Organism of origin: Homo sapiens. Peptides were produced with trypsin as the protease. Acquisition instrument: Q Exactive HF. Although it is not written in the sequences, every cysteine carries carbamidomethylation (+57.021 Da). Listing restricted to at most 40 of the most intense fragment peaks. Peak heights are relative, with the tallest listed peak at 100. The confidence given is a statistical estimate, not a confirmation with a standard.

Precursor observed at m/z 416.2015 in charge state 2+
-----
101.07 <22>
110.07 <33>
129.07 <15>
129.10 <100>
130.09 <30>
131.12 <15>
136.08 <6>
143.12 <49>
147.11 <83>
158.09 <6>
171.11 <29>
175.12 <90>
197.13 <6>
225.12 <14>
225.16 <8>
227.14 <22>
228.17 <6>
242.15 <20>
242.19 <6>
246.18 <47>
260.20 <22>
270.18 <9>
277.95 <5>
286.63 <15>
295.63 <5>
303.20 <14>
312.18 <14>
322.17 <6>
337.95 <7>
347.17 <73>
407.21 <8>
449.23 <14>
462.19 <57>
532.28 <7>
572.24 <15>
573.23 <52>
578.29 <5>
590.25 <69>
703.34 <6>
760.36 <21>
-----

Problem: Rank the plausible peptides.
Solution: AGLQDGDR
Estimated confidence: firm
Not ruled out: n/a

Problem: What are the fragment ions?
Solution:
  101.07 a(2)
  129.07 b(2)
  143.12 int GL-CO
  158.09 y(1)-NH3
  171.11 int GL
  175.12 y(1)
  242.15 b(3)
  286.63 y(5)-H2O++
  295.63 y(5)++
  347.17 y(3)
  462.19 y(4)
  572.24 y(5)-H2O
  573.23 y(5)-NH3
  590.25 y(5)
  703.34 y(6)
  760.36 y(7)

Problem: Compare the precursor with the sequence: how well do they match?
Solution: A theoretical m/z of 416.2014 puts the error at +0.2 ppm.

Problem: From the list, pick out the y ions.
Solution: y1, y3, y4, y5, y6 and y7.